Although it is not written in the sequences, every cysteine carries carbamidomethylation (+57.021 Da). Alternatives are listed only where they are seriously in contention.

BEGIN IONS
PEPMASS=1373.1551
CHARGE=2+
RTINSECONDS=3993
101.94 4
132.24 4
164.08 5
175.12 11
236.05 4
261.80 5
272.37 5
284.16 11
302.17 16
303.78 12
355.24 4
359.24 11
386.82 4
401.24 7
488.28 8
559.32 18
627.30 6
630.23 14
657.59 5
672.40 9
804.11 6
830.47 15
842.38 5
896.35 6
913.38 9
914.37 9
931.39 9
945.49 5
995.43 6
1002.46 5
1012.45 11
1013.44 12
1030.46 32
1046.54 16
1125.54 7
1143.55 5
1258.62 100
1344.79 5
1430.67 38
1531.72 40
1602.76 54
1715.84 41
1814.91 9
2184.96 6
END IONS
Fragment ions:
* 175.12 = y1 +R
* 359.24 = y3 +AI
* 488.28 = y4 +E
* 559.32 = y5 +A
* 672.40 = y6 +I
* 830.47 = y8 +SA
* 945.49 = y9 +D
* 1046.54 = y10 +T
* 1258.62 = y12 +PD
* 1430.67 = y14 +GD
* 1531.72 = y15 +T
* 1602.76 = y16 +A
* 1715.84 = y17 +I
* 1814.91 = y18 +V
* 302.17 = b3 +TSL
* 401.24 = b4 +V
* 931.39 = b9
* 1030.46 = b10 +V
* 1143.55 = b11 +I
* 284.16 = b3-H2O
* 627.30 = b6-H2O
* 913.38 = b9-H2O
* 914.37 = b9-NH3
* 1012.45 = b10-H2O
* 1013.44 = b10-NH3
* 1125.54 = b11-H2O
* 1002.46 = a10
Best candidate: TSLVDEDGNVIATGDPDTDSAIAEAIR - 0.99
Modifications: none; Molecular formula: C113H185N31O48; Calculated mass: 2744.2988 Da; Precursor error: -1.2 ppm; Intensity explained: 84%; Cleavages seen: 16 of 26; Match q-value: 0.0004; Observed mass: 2744.296 Da

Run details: Sample from Actinia fragacea. Experimental condition: extract: SDT buffer protein extract, trypsin digest. The peptides result from digestion with trypsin. Fragmentation was carried out by HCD, with Q Exactive HF as the instrument.